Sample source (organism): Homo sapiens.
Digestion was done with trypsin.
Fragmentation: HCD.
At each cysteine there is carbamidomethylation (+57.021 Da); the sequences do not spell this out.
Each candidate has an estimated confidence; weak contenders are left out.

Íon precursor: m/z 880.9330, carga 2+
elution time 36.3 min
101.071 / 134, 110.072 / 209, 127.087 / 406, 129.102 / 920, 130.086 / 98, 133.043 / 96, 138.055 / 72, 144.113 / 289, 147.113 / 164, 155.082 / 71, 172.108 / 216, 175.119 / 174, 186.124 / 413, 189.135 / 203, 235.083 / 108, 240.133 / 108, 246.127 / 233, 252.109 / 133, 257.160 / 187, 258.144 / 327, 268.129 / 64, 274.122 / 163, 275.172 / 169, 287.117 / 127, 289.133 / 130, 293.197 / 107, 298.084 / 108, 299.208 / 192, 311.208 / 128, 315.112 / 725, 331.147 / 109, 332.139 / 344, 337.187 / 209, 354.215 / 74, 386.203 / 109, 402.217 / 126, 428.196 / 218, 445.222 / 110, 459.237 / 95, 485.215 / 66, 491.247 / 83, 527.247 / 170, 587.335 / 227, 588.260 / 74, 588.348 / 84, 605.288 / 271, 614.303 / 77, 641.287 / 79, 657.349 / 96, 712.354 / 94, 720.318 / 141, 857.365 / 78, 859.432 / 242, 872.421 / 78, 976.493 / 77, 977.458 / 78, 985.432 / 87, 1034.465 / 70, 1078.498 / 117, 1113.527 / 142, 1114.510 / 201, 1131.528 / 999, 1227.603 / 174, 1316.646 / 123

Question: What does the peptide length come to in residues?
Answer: Number of residues: 16.

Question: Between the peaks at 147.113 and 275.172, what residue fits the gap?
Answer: For a gap of 128.059, the match is glutamine (Q), with residue mass 128.059.

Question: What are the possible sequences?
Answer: [Carbamyl]-KCIGKPGGSLDNSEQK, probability 0.99

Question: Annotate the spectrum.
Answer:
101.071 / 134 immonium Q, 110.072 / 209 unassigned, 127.087 / 406 internal-PG-28, 129.102 / 920 y1-18, 130.086 / 98 y1-17, 133.043 / 96 immonium C(cam), 138.055 / 72 unassigned, 144.113 / 289 a1, 147.113 / 164 y1, 155.082 / 71 internal-PG, 172.108 / 216 b1, 175.119 / 174 unassigned, 186.124 / 413 internal-GK, 189.135 / 203 unassigned, 235.083 / 108 unassigned, 240.133 / 108 unassigned, 246.127 / 233 internal-CI-28, 252.109 / 133 unassigned, 257.160 / 187 y2-18, 258.144 / 327 y2-17, 268.129 / 64 unassigned, 274.122 / 163 internal-CI, 275.172 / 169 y2, 287.117 / 127 unassigned, 289.133 / 130 unassigned, 293.197 / 107 unassigned, 298.084 / 108 unassigned, 299.208 / 192 internal-IGK, 311.208 / 128 unassigned, 315.112 / 725 b2-17, 331.147 / 109 internal-CIG, 332.139 / 344 b2, 337.187 / 209 unassigned, 354.215 / 74 unassigned, 386.203 / 109 y3-18, 402.217 / 126 unassigned, 428.196 / 218 b3-17, 445.222 / 110 b3, 459.237 / 95 internal-CIGK, 485.215 / 66 b4-17, 491.247 / 83 y4, 527.247 / 170 internal-PGGSLD, 587.335 / 227 unassigned, 588.260 / 74 y5-17, 588.348 / 84 unassigned, 605.288 / 271 y5, 614.303 / 77 unassigned, 641.287 / 79 unassigned, 657.349 / 96 unassigned, 712.354 / 94 unassigned, 720.318 / 141 y6, 857.365 / 78 unassigned, 859.432 / 242 unassigned, 872.421 / 78 precursor-17^2+, 976.493 / 77 unassigned, 977.458 / 78 y9, 985.432 / 87 unassigned, 1034.465 / 70 unassigned, 1078.498 / 117 unassigned, 1113.527 / 142 y11-18, 1114.510 / 201 y11-17, 1131.528 / 999 y11, 1227.603 / 174 unassigned, 1316.646 / 123 y13

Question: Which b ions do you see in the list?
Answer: b1, b2 and b3.

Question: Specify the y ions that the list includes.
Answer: y1, y2, y4, y5, y6, y9, y11 and y13.

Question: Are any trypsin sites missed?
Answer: The enzyme failed to cut after K1, giving a count of 1.